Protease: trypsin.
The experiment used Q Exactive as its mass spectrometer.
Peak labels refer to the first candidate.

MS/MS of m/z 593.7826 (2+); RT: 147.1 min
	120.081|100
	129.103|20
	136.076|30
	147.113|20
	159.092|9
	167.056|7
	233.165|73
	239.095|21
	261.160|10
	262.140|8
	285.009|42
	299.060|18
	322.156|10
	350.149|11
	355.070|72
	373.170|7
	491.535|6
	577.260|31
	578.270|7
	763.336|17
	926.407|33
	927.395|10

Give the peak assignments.
147.113 (y1 +K) | 262.140 (y2 +D) | 577.260 (y4 +WE) | 763.336 (y5 +W) | 926.407 (y6 +Y) | 261.160 (b2 +FI) | 129.103 (y1-H2O) | 373.170 (y3-H2O) | 233.165 (a2) | 322.156 (int(YW-CO)) | 350.149 (int(YW)) | 120.081 (immonium F) | 136.076 (immonium Y) | 159.092 (immonium W)

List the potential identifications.
FIYWWEDK - 99%

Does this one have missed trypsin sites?
Zero missed sites.